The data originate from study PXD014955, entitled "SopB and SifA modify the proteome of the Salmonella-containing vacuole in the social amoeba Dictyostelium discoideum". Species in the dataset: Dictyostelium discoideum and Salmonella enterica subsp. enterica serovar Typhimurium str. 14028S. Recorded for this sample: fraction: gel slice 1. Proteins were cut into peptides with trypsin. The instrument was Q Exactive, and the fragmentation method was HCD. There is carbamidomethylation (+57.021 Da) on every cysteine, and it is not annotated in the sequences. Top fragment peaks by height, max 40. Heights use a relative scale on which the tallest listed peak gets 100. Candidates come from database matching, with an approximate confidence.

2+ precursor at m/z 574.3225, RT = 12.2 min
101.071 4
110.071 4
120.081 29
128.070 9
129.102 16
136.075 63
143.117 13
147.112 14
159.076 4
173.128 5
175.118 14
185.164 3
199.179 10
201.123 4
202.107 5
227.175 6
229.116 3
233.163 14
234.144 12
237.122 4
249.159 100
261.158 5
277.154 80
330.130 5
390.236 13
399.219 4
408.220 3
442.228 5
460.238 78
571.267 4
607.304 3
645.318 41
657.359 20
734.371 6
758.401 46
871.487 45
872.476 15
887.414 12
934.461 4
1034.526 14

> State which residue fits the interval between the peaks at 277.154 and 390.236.
The match is leucine or isoleucine (L/I): gap 113.082, residue mass 113.084.

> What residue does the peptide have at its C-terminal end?
Lysine, i.e. K.

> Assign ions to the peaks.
{"147.112": "y1", "234.144": "y2", "460.238": "y4", "645.318": "y6", "758.401": "y7", "871.487": "y8", "277.154": "b2", "390.236": "b3", "129.102": "y1-18", "442.228": "y4-18", "571.267": "y5-17", "249.159": "a2", "199.179": "internal IL-28", "227.175": "internal IL", "101.071": "imm(Q)", "136.075": "imm(Y)"}

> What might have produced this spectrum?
{"IYILGQPESK": "99%"}

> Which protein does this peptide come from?
Uncharacterized protein (DDB_G0289621, Q54H87, Dictyostelium discoideum), residues 141 to 150.

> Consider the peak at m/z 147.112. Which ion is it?
You are looking at y1 at m/z 147.112, which corresponds to the last residue (K), charge 1+.

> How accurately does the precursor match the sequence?
By calculation the m/z is 574.3215, which means an error of +1.7 ppm.